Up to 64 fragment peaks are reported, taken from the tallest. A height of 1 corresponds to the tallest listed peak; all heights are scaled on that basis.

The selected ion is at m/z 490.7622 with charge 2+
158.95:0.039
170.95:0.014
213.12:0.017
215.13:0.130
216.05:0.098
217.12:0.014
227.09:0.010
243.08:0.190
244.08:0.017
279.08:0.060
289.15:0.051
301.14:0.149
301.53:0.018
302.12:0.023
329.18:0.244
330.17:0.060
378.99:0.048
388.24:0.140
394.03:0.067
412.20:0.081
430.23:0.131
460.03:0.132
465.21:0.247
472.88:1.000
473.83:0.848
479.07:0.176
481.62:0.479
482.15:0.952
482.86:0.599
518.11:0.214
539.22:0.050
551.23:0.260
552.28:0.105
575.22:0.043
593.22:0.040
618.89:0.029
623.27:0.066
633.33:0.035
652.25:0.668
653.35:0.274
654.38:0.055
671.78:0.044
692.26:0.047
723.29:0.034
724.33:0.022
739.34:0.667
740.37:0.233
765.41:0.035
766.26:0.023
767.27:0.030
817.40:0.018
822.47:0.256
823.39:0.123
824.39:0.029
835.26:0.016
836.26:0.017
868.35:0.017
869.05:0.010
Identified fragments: 289.15 -> y2; 388.24 -> y3; 551.23 -> y4; 652.25 -> y5; 765.41 -> y6; 822.47 -> y7; 158.95 -> b2; 216.05 -> b3; 329.18 -> b4; 430.23 -> b5; 593.22 -> b6; 692.26 -> b7; 412.20 -> b5-H2O; 575.22 -> b6-H2O; 301.14 -> a4; 482.15 -> precursor-H2O(2+); 552.28 -> y4 iso1; 653.35 -> y5 iso1; 823.39 -> y7 iso1
Peptide: SAGLTYVNR (0.99)
Modifications: none; Mass error: +1.2 ppm; Intensity explained: 39%; Source protein: General transcription and DNA repair factor IIH subunit TFB4 (TFB4, Q12004); Protein positions: 154-162; Peptide ends: one end was not made by the enzyme

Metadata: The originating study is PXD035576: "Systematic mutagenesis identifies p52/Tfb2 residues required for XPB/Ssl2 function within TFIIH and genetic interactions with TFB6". Source species: Saccharomyces cerevisiae. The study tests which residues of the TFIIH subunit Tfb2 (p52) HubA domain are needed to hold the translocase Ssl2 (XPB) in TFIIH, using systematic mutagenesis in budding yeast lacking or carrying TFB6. The sample: material: Rad3-protein A immunoprecipitate (TFIIH) from whole-cell extract; medium: CSM minus leucine; extract: IgG pull-down, TEV elution, trypsin digest. Digest: trypsin. MS used: Orbitrap Eclipse. Fragment masses are of low resolution, good to about 0.5 m/z.